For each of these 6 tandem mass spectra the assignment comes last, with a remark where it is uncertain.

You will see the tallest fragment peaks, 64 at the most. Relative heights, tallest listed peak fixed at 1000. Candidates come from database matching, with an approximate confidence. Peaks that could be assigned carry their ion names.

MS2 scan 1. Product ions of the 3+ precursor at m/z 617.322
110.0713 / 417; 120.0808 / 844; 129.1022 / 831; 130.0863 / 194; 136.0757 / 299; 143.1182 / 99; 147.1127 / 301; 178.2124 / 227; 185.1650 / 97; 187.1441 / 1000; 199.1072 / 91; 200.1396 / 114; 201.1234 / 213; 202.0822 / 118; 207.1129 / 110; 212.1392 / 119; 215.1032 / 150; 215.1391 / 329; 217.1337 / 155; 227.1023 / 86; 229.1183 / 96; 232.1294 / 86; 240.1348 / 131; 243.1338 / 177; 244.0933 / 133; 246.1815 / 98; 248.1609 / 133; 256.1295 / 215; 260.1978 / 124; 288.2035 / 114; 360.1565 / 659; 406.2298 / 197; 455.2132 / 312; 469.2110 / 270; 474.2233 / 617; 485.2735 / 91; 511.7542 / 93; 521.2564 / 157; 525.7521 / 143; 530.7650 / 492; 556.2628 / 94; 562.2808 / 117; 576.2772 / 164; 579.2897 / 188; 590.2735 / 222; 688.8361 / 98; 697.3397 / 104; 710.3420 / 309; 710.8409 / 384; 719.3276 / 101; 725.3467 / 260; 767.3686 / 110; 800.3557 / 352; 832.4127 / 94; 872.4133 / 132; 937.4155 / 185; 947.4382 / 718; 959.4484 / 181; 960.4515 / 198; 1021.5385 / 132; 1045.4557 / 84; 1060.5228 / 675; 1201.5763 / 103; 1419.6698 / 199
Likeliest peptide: no confident match

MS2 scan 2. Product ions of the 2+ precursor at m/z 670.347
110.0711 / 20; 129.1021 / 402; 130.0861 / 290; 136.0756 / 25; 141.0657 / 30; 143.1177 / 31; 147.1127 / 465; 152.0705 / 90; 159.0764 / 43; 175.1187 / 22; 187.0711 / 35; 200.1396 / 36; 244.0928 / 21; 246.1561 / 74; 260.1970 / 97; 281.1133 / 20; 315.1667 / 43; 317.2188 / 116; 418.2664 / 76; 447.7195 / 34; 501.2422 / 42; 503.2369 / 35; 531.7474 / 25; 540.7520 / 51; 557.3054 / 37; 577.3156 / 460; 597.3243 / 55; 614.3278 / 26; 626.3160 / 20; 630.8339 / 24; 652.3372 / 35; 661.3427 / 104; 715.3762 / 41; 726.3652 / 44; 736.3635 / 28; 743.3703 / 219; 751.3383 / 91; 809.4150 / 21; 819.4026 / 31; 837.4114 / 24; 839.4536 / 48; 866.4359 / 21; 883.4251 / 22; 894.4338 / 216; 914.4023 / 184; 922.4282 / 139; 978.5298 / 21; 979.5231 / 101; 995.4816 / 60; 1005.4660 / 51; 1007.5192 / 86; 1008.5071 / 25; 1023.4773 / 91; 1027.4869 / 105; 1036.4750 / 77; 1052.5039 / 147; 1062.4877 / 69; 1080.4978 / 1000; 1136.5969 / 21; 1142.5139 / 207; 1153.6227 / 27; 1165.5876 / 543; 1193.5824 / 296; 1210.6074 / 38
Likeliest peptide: no reliable match

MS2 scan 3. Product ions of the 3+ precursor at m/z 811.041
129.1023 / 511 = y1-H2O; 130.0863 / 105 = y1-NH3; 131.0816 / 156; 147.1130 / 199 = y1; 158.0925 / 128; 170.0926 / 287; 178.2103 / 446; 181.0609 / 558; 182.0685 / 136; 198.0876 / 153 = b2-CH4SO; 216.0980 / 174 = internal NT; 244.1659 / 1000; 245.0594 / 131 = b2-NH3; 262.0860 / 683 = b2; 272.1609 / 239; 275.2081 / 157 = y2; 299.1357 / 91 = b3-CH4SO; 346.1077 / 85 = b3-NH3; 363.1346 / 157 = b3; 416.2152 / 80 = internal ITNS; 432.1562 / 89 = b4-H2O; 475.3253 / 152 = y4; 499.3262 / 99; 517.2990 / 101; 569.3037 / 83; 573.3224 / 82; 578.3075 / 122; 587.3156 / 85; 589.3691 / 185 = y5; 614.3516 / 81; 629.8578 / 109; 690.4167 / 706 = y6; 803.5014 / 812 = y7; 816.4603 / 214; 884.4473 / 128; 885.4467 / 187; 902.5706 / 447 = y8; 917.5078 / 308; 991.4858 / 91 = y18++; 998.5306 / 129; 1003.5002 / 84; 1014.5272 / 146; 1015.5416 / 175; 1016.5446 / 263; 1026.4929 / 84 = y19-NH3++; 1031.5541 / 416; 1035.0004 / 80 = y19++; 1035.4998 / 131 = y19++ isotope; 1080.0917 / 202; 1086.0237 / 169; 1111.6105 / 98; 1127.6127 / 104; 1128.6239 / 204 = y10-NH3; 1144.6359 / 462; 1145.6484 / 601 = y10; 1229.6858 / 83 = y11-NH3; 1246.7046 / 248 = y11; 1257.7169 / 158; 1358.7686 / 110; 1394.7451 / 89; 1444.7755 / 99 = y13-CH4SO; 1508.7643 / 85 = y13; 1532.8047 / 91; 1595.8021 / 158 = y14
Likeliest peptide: NM[+15.9949]TSGNNTSDM[+15.9949]TNEVITNSLKK [very high]

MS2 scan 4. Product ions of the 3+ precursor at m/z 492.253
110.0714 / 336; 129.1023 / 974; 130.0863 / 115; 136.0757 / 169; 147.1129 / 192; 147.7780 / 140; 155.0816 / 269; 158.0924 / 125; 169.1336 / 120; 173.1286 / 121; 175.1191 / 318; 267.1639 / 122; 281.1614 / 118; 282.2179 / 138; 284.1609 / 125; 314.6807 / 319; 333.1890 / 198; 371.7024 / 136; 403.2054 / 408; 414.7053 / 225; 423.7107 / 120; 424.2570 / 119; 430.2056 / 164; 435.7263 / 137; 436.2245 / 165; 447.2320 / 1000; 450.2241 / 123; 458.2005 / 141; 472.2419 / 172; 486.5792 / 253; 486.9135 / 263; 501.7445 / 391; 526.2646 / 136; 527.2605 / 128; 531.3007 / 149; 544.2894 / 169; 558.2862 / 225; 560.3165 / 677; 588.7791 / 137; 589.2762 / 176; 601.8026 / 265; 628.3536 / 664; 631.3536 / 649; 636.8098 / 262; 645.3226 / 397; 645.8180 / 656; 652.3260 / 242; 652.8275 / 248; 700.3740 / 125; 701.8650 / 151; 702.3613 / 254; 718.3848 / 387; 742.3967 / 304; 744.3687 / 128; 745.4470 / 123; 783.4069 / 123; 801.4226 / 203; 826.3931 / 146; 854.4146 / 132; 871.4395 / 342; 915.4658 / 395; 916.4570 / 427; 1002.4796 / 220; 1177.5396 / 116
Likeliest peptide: unidentified

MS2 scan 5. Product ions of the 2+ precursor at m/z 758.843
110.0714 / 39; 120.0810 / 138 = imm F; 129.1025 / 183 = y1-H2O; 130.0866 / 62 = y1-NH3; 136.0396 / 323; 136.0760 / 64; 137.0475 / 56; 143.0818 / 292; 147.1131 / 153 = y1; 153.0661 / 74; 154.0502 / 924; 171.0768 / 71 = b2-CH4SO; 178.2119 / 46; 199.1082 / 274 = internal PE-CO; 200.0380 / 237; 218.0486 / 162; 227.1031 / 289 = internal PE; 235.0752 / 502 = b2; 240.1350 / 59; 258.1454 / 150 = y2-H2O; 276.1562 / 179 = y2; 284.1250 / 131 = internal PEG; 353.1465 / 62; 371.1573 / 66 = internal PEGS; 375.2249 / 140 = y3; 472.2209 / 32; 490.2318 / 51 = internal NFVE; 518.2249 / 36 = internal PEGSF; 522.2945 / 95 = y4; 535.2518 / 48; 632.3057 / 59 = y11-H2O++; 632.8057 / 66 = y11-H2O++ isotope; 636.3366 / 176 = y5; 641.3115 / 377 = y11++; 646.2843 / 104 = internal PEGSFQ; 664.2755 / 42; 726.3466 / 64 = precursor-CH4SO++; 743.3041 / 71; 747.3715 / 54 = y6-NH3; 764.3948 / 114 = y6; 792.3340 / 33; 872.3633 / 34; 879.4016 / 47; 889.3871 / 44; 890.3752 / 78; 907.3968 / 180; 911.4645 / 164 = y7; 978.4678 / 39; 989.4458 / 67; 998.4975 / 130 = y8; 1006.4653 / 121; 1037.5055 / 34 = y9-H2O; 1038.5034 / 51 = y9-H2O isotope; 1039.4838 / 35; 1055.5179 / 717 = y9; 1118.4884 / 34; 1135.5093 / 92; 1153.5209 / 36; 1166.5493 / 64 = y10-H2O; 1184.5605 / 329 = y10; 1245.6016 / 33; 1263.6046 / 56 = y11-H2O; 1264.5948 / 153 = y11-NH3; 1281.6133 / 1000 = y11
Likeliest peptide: SM[+15.9949]PEGSFQNFVEK isolated at M+1 [very high]

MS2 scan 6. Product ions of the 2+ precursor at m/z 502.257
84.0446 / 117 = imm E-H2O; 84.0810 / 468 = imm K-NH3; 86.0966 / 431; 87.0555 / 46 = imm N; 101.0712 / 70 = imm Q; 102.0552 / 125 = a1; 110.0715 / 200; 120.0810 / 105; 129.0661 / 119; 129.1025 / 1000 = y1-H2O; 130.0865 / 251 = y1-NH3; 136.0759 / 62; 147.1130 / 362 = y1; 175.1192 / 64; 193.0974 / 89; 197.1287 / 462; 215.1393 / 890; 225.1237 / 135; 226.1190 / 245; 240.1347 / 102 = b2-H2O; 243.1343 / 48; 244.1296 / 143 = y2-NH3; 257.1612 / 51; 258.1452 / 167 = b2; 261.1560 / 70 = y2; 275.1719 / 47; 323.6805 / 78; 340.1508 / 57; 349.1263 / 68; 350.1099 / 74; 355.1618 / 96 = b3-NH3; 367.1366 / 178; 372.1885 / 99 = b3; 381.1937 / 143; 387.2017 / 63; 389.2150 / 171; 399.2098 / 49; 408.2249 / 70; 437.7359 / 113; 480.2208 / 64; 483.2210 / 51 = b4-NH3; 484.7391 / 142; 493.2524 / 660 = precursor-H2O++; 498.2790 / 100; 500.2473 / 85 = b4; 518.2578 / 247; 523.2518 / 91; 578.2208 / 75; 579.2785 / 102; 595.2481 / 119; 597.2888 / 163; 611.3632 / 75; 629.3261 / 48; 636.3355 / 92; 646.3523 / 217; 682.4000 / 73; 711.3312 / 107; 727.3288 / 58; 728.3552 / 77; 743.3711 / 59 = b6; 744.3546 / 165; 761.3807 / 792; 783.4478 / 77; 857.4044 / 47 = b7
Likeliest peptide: EKNQN[+0.9840]KNK [low]; EKN[+0.9840]QNKNK [very low]; EKNQ[+0.9840]NKNK [very low]
The peaks do not settle the modification site.

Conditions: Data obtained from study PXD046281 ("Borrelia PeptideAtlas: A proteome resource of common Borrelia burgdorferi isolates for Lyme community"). Taxon: Borreliella burgdorferi.